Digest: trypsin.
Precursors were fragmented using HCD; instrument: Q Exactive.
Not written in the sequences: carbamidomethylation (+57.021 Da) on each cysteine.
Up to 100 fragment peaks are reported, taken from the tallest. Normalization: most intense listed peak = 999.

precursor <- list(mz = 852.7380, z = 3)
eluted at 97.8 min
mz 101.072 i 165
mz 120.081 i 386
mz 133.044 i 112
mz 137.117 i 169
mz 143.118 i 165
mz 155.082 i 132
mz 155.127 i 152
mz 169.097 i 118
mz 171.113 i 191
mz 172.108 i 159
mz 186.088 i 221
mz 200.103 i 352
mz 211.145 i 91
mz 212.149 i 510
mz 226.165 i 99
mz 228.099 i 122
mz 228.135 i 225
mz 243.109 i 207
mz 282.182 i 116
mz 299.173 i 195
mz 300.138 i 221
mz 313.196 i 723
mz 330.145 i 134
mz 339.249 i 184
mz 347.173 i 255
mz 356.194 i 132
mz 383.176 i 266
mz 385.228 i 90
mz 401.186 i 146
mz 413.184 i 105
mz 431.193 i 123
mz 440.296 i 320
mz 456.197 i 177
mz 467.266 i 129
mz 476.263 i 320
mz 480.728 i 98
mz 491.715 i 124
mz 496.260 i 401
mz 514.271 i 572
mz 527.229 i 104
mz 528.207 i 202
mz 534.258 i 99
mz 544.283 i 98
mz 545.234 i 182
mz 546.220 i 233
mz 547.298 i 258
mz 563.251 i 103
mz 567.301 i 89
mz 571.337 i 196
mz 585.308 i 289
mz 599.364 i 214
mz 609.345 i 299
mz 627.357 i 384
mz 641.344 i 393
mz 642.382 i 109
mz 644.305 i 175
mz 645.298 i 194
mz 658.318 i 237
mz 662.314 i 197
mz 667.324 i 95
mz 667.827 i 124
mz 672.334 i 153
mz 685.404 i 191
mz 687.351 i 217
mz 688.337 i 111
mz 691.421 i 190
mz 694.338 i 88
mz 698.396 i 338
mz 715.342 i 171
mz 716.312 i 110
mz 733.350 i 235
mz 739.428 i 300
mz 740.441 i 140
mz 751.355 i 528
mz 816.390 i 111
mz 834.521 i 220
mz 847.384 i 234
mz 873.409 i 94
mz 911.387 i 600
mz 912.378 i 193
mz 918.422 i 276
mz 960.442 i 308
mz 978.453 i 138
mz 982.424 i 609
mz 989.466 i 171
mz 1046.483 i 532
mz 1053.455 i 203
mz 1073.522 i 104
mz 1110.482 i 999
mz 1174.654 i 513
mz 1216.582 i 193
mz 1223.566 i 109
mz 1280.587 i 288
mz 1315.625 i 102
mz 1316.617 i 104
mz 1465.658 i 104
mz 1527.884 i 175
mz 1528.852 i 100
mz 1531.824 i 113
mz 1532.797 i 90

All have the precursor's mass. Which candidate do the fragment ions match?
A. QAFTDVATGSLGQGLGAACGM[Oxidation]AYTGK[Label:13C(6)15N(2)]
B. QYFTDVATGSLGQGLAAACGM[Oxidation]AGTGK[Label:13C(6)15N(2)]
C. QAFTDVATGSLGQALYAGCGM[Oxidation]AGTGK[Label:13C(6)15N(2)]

Option A. Matched b and y ions per candidate: 23 for A, 4 for B and 11 for C.

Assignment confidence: very strong, 99%
Fragment annotation:
mz,ion
155.127,y(1) +K[Label:13C(6)15N(2)]
212.149,y(2) +G
313.196,y(3) +T
476.263,y(4) +Y
547.298,y(5) +A
694.338,y(6) +M[Oxidation]
751.355,y(7) +G
911.387,y(8) +C
456.197,y(8) 2+
982.424,y(9) +A
491.715,y(9) 2+
1053.455,y(10) +A
527.229,y(10) 2+
1110.482,y(11) +G
1223.566,y(12) +L
1280.587,y(13) +G
1465.658,y(15) +GQ
200.103,b(2) +QA
347.173,b(3) +F
563.251,b(5) +TD
662.314,b(6) +V
733.350,b(7) +A
978.453,b(10) +TGS
137.117,y(1)-H2O
847.384,y(8)-CH4SO
918.422,y(9)-CH4SO
989.466,y(10)-CH4SO
1216.582,y(13)-CH4SO
1046.483,y(22)-NH3 2+
330.145,b(3)-NH3
431.193,b(4)-NH3
545.234,b(5)-H2O
546.220,b(5)-NH3
644.305,b(6)-H2O
715.342,b(7)-H2O
816.390,b(8)-H2O
873.409,b(9)-H2O
960.442,b(10)-H2O
1073.522,b(11)-H2O
1315.625,b(14)-H2O
1316.617,b(14)-NH3
101.072,a(1)
172.108,a(2)
143.118,VA-CO internal
171.113,VA internal
186.088,GQ internal
228.135,GLG internal
243.109,GQG internal
299.173,LGQ internal
356.194,LGQG internal
120.081,F immonium
133.044,C(cam) immonium